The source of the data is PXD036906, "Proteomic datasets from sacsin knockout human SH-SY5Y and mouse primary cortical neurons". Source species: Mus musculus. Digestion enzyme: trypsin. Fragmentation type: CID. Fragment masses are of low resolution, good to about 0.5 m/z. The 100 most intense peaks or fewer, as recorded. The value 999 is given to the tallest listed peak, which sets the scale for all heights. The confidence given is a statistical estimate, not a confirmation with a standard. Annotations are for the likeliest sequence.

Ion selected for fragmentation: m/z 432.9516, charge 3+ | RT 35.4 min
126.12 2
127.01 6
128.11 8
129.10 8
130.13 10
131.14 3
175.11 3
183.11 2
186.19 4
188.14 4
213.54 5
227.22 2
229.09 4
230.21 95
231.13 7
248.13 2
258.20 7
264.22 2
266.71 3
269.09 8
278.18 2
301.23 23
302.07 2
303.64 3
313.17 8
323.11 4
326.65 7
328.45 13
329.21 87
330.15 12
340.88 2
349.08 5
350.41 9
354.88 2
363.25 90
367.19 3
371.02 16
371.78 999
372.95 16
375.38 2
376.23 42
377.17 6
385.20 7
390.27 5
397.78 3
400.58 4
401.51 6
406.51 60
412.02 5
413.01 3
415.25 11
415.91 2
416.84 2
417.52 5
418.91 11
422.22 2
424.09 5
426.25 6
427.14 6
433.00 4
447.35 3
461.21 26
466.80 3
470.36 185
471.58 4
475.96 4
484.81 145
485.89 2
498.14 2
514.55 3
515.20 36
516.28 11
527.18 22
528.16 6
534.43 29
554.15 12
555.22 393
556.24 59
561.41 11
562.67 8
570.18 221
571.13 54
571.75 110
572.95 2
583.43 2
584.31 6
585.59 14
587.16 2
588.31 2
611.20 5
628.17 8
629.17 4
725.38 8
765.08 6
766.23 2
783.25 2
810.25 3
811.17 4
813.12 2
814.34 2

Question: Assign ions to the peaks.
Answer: {"376.23": "y1 +K[TMT6plex]", "371.78": "y4++ +PLR", "484.81": "y6++ +PE", "329.21": "b1 +[TMT6plex]-V", "555.22": "b3 +PE", "461.21": "b6++ +PLR", "515.20": "y2-NH3", "301.23": "a1", "527.18": "a3", "363.25": "y4-NH3++ or y4-H2O++", "377.17": "y1 isotope", "516.28": "y2-NH3 isotope", "556.24": "b3 isotope"}

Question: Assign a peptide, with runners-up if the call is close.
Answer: {"[TMT6plex]-VPEPLRK[TMT6plex]": "95%"}

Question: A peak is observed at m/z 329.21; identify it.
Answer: m/z: 329.21 | Ion: b1 | Description: the first residue (V), charge 1+